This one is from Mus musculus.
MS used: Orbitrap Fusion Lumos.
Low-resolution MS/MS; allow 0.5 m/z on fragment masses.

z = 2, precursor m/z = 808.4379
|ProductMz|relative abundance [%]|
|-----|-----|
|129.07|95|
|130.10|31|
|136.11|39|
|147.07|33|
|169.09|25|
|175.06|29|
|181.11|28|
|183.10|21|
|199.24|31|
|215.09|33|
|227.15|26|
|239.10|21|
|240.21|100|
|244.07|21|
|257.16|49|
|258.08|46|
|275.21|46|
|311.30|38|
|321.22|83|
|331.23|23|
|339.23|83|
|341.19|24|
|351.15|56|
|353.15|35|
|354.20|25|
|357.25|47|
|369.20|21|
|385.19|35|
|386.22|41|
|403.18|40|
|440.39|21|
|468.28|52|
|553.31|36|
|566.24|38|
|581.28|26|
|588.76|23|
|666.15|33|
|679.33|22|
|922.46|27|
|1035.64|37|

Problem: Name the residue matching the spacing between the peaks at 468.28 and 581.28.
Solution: The separation is 113.00, consistent with leucine or isoleucine (L/I) at residue mass 113.08.

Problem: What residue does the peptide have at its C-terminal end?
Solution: Lysine, written K.

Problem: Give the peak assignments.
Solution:
y1+	147.07
y2+	275.21
y3+	403.18
y4+	566.24
y5+	679.33
y7+	922.46
y8+	1035.64
b2+	240.21
b3+	339.23
b4+	468.28
b5+	581.28
y1-H2O+	129.07
y2-H2O+	257.16
y3-H2O+	385.19
b3-H2O+	321.22
a3+	311.30
a4+	440.39
Imm-Y	136.11

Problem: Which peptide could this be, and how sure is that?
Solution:
1. (-17.03)-QKVEILNELYQQK	99%

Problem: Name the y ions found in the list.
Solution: y1, y2, y3, y4, y5, y7 and y8.